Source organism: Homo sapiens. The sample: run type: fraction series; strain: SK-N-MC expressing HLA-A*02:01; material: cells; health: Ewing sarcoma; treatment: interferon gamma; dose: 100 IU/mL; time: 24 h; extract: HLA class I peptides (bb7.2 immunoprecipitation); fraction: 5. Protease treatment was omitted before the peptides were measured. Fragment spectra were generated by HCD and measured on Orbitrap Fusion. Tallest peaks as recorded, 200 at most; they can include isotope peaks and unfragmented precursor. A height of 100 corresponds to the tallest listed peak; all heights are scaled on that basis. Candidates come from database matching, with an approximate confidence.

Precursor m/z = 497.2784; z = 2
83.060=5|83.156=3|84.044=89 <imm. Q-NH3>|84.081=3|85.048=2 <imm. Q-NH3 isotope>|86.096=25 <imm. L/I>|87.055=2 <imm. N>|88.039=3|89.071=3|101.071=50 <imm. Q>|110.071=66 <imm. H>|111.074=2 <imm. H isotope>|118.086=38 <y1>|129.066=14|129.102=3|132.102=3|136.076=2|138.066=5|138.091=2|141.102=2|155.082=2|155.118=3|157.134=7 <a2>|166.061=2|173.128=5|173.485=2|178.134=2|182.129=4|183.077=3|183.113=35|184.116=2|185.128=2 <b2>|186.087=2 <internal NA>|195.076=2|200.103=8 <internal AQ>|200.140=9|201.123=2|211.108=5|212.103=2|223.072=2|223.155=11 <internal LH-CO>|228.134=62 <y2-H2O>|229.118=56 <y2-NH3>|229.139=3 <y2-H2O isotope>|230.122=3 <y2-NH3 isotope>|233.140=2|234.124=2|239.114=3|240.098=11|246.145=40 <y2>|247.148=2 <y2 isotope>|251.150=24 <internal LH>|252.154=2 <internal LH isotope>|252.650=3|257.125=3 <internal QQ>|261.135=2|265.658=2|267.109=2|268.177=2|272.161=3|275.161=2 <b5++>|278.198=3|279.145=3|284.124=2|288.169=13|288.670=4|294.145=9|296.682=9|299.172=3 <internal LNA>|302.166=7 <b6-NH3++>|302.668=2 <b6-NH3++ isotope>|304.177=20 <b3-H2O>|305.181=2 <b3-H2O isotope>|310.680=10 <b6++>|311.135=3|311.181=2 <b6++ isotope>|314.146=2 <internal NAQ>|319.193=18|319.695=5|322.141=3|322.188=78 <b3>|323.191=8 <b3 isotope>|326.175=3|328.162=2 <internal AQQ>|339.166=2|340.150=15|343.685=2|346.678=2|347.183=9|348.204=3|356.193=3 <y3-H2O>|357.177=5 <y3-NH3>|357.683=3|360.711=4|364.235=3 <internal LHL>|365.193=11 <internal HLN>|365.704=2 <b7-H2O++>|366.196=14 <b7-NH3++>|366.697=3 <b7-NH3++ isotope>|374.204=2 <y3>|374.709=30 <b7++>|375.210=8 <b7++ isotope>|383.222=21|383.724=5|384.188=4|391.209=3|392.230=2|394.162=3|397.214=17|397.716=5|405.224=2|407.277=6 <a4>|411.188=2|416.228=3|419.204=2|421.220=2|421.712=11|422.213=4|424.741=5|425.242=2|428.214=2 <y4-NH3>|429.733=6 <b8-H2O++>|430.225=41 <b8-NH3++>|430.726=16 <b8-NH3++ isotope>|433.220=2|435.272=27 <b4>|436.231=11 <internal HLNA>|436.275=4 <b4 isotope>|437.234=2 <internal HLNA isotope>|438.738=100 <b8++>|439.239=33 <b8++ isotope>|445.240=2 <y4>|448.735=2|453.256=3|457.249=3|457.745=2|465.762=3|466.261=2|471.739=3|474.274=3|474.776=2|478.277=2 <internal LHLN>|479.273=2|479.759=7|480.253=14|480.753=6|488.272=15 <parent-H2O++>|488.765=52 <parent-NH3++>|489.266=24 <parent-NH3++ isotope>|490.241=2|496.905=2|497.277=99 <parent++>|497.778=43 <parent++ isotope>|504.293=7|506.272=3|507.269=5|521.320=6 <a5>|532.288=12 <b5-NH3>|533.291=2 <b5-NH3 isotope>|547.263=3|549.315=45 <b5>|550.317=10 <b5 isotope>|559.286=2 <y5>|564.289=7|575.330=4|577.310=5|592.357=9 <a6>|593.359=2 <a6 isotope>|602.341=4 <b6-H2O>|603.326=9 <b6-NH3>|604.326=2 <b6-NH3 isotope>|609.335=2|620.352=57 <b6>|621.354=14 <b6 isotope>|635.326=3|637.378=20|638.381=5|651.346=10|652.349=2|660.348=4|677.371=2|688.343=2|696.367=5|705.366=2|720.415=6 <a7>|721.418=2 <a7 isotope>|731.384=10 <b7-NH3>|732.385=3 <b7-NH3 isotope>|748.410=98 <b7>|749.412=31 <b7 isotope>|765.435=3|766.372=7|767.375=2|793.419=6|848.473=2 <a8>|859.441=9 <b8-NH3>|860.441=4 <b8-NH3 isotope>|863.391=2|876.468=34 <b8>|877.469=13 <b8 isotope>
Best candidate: ALHLNAQQV (confidence 0.99)
Modified residues: none
Molecular formula: C43H72N14O13
Theoretical neutral mass: 992.5403 Da
Matched intensity: 75%
Protein match: GPI ethanolamine phosphate transferase 3, catalytic subunit (PIGO, Q8TEQ8)
Position in protein: 366-374
Measured neutral mass: 992.542 Da